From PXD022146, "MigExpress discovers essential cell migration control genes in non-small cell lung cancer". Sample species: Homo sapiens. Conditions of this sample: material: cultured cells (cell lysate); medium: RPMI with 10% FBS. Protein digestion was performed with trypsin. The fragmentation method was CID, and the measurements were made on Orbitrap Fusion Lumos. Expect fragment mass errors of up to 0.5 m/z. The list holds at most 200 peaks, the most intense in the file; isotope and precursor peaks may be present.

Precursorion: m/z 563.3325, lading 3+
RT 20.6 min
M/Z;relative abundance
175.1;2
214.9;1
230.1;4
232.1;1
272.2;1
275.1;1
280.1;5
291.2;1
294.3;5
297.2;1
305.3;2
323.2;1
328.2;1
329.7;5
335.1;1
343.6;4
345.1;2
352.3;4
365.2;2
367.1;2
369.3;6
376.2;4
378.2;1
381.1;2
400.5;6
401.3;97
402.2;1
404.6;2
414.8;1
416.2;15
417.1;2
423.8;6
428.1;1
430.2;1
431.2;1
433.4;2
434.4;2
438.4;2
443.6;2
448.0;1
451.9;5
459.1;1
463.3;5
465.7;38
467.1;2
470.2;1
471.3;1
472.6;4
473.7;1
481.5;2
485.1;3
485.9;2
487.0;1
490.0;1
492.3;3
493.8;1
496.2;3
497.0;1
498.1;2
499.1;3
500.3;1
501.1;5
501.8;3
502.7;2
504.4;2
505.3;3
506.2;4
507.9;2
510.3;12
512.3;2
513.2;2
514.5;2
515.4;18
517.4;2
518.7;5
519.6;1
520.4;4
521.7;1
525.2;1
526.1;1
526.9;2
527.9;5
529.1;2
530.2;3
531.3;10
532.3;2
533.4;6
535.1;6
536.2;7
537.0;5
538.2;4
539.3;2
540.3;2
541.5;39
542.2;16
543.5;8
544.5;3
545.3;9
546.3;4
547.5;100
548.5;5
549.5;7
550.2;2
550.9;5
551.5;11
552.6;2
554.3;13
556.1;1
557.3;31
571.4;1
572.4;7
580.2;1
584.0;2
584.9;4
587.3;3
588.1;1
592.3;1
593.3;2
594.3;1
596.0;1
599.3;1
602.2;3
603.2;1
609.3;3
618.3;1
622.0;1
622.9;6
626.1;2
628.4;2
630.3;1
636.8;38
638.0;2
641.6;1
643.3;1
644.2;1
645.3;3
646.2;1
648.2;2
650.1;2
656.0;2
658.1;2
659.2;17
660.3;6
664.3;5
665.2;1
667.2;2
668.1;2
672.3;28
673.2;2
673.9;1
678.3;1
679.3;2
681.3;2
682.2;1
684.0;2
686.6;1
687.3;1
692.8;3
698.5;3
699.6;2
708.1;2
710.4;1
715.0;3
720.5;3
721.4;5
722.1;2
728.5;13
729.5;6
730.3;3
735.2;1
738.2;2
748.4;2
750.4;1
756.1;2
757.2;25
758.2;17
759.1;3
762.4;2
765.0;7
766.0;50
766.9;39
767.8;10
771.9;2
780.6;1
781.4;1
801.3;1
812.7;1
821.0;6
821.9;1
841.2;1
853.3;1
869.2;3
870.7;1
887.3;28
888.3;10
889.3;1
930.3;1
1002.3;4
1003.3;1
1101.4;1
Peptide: [TMT6plex]-K[TMT6plex]VDEVGGEALGR (0.99)
Modified residues: a TMT 6/10/11-plex tag on the N-terminus and a TMT 6/10/11-plex tag on K1
Formula: C67[13C]8H128N18[15N]2O23
Mass error: +5.1 ppm
Measured neutral mass: 1686.976 Da
Cleavage: one end was not made by the enzyme
Assignments:
175.1,y1+
401.3,b3++
416.2,y4+
417.1,y4+ 13C
465.7,b4++
515.4,b5++
542.2,y11-H2O++
545.3,y5+
546.3,y5+ 13C
551.5,y11++
557.3,precursor-H2O+++
587.3,b1+
602.2,y6+
603.2,y6+ 13C
636.8,b8++
659.2,y7+
660.3,y7+ 13C
672.3,b9++
728.5,b10++
757.2,b11++
887.3,y9+
888.3,y9+ 13C
1002.3,y10+
1003.3,y10+ 13C